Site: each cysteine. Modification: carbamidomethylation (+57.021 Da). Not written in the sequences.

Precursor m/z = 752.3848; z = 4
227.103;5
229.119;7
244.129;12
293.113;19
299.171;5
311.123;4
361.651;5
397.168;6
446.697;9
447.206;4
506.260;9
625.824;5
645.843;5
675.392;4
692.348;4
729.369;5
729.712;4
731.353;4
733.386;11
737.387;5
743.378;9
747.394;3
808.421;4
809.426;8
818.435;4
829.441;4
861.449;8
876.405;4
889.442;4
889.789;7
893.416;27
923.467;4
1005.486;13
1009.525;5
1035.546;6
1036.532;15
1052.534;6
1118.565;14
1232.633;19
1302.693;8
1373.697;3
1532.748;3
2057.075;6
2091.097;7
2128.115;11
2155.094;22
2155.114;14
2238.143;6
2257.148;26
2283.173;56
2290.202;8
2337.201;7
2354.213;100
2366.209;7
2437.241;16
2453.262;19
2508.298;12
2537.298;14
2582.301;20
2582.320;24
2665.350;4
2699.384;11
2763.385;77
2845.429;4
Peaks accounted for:
y2 +EY 311.123
y7 893.416
y7^2+ 447.206
y12^2+ 731.353
y13 +A 1532.748
y23 2537.298
y24^3+ +E 889.442
y25 +P 2763.385
b3 +AAT 244.129
y2-H2O 293.113
y25-CH4SO 2699.384
y25-NH3^2+ 1373.697
b24-H2O 2508.298
int. QAV 299.171
Best candidate: AATPEGM[Oxidation]GPHAVILLAVSERPFHQAVEY
Confidence: 75%
Also possible: none
Observed mass: 3005.510 Da

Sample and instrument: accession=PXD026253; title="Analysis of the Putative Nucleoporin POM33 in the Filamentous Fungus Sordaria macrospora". Taxonomy: Sordaria macrospora. The sample: material: mycelium; medium: biomalt maize medium (BMM), liquid; time: 3 days growth; extract: anti-TagRFP-T pulldown, in-gel tryptic digest. Proteolysis: trypsin. Instrument used: Q Exactive HF. Note that fragments of known charge are reported as if singly charged.